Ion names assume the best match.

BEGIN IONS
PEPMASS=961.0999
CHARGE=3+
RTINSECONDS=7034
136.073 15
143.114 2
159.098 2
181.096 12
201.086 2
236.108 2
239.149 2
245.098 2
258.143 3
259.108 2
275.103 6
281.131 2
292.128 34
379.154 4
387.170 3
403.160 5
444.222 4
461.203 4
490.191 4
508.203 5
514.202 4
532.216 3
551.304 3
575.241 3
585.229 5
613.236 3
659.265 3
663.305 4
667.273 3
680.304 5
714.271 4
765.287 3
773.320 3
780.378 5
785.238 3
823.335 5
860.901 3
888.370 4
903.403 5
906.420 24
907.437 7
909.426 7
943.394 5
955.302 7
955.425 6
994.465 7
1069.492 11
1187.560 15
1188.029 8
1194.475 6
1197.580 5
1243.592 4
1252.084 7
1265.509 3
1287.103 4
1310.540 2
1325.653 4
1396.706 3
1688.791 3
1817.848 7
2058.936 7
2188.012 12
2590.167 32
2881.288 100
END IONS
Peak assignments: immonium Y 136.073, int. EA 201.086, b2-NH3+ 275.103, b2+ 292.128, b3+ 379.154, int. WEA 387.170, int. SEW 403.160, b4-H2O+ 490.191, b4+ 508.203, y6-NH3+ 663.305, y13++ 780.378, b6+ 823.335, y8+ 906.420, y15++ 909.426, prec-NH3+++ 955.425, y17++ 994.465, y9+ 1069.492, y20++ 1187.560, y10+ 1197.580, y21++ 1252.084, y11+ 1325.653, y14+ 1688.791, y15+ 1817.848, y18+ 2058.936, y19+ 2188.012, y22+ 2590.167, prec+ 2881.288
Match: YQSEWEAAVEEYAQKYPEEGAEFK, probability 99%
Modifications: none | Theoretical neutral mass: 2880.2766 Da | Intensity explained: 71% | Precursor neutral mass: 2880.278 Da | Residues the ladder does not order: Y1-Q2, A8-V9, Y12-A13, P17-K24

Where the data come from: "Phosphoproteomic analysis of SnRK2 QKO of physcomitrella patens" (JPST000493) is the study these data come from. Sample details: organism: Physcomitrella patens. Protease: trypsin. Instrument | TripleTOF 5600.